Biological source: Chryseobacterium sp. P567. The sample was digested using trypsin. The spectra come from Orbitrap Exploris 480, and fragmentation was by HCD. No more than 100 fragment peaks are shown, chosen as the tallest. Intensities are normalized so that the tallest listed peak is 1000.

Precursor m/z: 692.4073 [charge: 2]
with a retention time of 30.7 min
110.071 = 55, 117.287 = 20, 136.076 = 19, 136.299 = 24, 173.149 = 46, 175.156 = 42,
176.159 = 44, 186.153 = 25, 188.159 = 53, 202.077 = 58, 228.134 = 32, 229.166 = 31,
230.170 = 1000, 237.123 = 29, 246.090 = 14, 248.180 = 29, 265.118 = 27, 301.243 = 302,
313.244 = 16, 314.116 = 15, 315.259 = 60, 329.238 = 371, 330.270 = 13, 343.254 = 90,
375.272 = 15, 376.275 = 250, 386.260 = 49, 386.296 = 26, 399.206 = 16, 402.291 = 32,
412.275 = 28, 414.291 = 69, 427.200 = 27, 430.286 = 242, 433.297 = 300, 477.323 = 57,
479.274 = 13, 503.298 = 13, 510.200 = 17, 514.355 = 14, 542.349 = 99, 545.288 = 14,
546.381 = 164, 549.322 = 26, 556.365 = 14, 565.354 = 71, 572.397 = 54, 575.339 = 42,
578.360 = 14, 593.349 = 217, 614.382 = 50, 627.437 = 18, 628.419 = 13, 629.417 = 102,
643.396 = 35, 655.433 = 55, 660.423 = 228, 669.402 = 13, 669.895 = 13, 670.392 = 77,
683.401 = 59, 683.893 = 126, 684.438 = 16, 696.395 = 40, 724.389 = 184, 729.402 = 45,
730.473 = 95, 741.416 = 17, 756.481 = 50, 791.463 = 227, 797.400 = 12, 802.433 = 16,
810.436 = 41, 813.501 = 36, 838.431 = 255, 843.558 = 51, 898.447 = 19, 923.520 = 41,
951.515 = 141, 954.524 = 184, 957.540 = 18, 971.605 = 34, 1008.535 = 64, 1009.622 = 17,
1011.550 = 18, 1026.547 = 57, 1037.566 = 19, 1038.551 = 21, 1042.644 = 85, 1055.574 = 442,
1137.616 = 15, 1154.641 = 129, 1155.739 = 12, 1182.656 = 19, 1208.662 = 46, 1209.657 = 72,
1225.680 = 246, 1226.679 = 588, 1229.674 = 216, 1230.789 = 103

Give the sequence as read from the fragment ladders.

Precursor record: m/z 692.4073 | charge 2+ | neutral mass 1382.800 Da.

y ladder, read from the C-terminal end, beginning with water plus a proton (19.018):
y1 376.275: +357.257 = K(+229.16)
y2 433.297: +57.022 = G
y3 546.381: +113.084 = L/I
y4 660.423: +114.042 = N
y5 791.463: +131.040 = M
y6 954.524: +163.061 = Y
y7 1055.574: +101.050 = T
Taking the last y ion from MH+ leaves 328.23 = V with the terminal +229.16

b series, read from the N-terminus, beginning at a proton (1.007):
b1 329.238: +328.231 = V with the terminal +229.16
b2 430.286: +101.048 = T
b3 593.349: +163.063 = Y
b4 724.389: +131.040 = M
b5 838.431: +114.042 = N
b6 951.515: +113.084 = L/I
b7 1008.535: +57.020 = G
What remains between the final b ion and the whole peptide (MH+, less water)? 357.26 = K(+229.16)

The peptide (tmt)-VTYMNLGK(tmt) is the match, with a theoretical mass of 1382.800 Da. The mass differences alone cannot distinguish L from I.

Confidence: 99%
Explained peaks: imm Y = 136.076, internal NL = 228.134, whole tag = 230.170, internal TY-CO = 237.123, internal MN = 246.090, internal TY = 265.118, a1 = 301.243, b1 = 329.238, y1 = 376.275, a2 = 402.291, b2-H2O = 412.275, b2 = 430.286, y2 = 433.297, internal TYMN = 510.200, y3 = 546.381, a3 = 565.354, b3-H2O = 575.339, b3 = 593.349, y4-NH3 = 643.396, y4 = 660.423, precursor-H2O²⁺ = 683.401, precursor-NH3²⁺ = 683.893, a4 = 696.395, b4 = 724.389, y5 = 791.463, a5 = 810.436, b5 = 838.431, a6 = 923.520, b6 = 951.515, y6 = 954.524, b7 = 1008.535, y7-H2O = 1037.566, y7-NH3 = 1038.551, y7 = 1055.574